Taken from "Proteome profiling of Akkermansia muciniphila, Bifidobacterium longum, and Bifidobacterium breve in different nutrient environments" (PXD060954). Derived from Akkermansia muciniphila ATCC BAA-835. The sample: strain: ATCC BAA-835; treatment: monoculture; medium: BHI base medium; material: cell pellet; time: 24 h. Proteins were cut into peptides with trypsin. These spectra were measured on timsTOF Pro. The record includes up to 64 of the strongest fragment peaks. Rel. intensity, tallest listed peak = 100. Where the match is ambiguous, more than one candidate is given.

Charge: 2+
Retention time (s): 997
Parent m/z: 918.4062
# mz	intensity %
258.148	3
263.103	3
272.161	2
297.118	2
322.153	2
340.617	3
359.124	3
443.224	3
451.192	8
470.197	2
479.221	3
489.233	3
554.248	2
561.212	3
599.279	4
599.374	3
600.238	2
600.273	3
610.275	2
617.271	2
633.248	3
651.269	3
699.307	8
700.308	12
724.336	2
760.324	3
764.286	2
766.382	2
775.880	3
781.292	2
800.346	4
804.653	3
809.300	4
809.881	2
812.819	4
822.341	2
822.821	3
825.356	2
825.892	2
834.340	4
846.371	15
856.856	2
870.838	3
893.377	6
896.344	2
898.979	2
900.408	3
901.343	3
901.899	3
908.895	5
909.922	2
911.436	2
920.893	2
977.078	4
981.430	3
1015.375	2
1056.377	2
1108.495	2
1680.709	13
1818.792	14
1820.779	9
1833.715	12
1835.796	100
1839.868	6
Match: GVSGSTQNQMFTFEM(+15.99)R
Estimated confidence: probable, 90%
Mods: oxidation on M15
Molecular formula: C76H118N22O27S2
Theoretical neutral mass: 1834.7978 Da
Precursor error: +0.0 ppm
Explained intensity: 42%
Backbone bonds with an ion: 6 of 15
Protein match: Meso-diaminopimelate D-dehydrogenase (Amuc_0581, B2UPE1)
Organism: Akkermansia muciniphila
Residues the ladder does not order: G1-T6, N8-M10, T12-F13, M15-R16
Explained peaks: 1835.796 (parent); 846.371 (y6); 451.192 (y3); 699.307 (y5); 599.279 (b7-H2O); 600.273 (b7-NH3); 489.233 (b6); 610.275 (y9++); 322.153 (y2)